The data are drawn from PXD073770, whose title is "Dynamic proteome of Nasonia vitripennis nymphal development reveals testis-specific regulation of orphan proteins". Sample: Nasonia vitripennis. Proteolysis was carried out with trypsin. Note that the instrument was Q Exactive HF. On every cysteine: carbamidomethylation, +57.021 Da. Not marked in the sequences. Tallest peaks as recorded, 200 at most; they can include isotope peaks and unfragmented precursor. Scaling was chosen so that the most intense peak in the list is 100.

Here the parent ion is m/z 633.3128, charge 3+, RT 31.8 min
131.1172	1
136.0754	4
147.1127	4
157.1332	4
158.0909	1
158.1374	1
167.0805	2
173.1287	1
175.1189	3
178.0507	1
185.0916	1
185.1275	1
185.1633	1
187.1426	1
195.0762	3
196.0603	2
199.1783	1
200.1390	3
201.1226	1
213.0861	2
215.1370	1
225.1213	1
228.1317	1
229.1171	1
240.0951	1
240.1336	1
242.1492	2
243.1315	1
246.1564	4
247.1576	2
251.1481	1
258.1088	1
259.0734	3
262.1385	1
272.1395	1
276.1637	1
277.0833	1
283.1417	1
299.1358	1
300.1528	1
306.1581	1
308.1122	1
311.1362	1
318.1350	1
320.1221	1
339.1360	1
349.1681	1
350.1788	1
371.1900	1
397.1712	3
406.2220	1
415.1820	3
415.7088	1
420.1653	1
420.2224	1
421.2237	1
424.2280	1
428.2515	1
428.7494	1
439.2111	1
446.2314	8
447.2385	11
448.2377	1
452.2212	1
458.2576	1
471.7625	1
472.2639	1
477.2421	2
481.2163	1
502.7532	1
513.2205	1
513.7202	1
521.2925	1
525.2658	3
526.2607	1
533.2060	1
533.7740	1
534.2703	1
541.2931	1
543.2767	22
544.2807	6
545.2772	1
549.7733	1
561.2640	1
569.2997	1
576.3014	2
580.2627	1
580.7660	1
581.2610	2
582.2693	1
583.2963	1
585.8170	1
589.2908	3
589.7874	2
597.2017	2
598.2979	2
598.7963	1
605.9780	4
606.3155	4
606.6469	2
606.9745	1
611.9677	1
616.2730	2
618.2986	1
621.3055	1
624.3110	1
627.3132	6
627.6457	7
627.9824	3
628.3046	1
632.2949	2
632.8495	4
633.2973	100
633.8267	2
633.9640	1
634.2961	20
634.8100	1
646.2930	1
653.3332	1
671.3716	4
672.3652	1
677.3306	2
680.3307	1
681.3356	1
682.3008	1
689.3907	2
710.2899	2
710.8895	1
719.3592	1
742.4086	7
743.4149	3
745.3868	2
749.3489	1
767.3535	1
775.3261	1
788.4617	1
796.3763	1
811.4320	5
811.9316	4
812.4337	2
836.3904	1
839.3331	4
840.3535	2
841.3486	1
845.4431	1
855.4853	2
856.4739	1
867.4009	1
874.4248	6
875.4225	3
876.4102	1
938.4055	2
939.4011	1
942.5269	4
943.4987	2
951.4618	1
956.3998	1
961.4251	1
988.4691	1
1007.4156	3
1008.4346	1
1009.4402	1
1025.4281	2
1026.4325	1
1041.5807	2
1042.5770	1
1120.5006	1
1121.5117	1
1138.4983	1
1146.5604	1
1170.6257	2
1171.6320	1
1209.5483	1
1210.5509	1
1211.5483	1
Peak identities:
| m/z | ion |
|---|---|
| 147.1127 | y1 |
| 262.1385 | y2 |
| 349.1681 | y3 |
| 446.2314 | y4 |
| 543.2767 | y5 |
| 272.1395 | y5++ |
| 671.3716 | y6 |
| 742.4086 | y7 |
| 855.4853 | y8 |
| 428.2515 | y8++ |
| 942.5269 | y9 |
| 471.7625 | y9++ |
| 1041.5807 | y10 |
| 521.2925 | y10++ |
| 1170.6257 | y11 |
| 585.8170 | y11++ |
| 710.8895 | y13++ |
| 811.4320 | y16++ |
| 277.0833 | b2 |
| 308.1122 | b6++ |
| 956.3998 | b9 |
| 876.4102 | b17++ |
| 525.2658 | y5-H2O |
| 745.3868 | y14-H2O++ |
| 213.0861 | b2-CH4SO |
| 259.0734 | b2-H2O |
| 597.2017 | b6-H2O |
| 710.2899 | b7-H2O |
| 839.3331 | b8-H2O |
| 420.1653 | b8-H2O++ |
| 938.4055 | b9-H2O |
| 1025.4281 | b10-H2O |
| 513.2205 | b10-H2O++ |
| 1138.4983 | b11-H2O |
| 1209.5483 | b12-H2O |
| 867.4009 | b17-H2O++ |
| 627.3132 | prec-H2O+++ |
| 157.1332 | internal LA-CO |
| 167.0805 | internal PS-H2O |
| 173.1287 | internal SL-CO |
| 185.0916 | internal PS |
| 185.1275 | internal LA |
| 200.1390 | internal AK |
| 201.1226 | internal SL |
| 215.1370 | internal IE-CO |
| 225.1213 | internal IE-H2O |
| 229.1171 | internal EV |
| 243.1315 | internal IE |
| 251.1481 | internal HI |
| 397.1712 | internal PPSD |
| 158.1374 | internal LA-CO 13C |
| 428.7494 | y8++ 13C |
| 472.2639 | y9++ 13C |
| 513.7202 | b10-H2O++ 13C |
| 544.2807 | y5 13C |
| 627.6457 | prec-H2O+++ 13C |
| 627.9824 | prec-H2O+++ 13C2 |
| 743.4149 | y7 13C |
| 811.9316 | y16++ 13C |
| 812.4337 | y16++ 13C2 |
| 939.4011 | b9-H2O 13C |
| 1026.4325 | b10-H2O 13C |
| 1042.5770 | y10 13C |
| 1171.6320 | y11 13C |
| 1210.5509 | b12-H2O 13C |
| 1211.5483 | b12-H2O 13C2 |
Potential peptides:
1. EM(ox)GGSHIEVSLAKPPSDK | firm, 99%
Modified residues: oxidation on M2
Monoisotopic mass: 1896.9251 Da
Precursor mass error: -4.5 ppm
Share of listed intensity explained: 37%
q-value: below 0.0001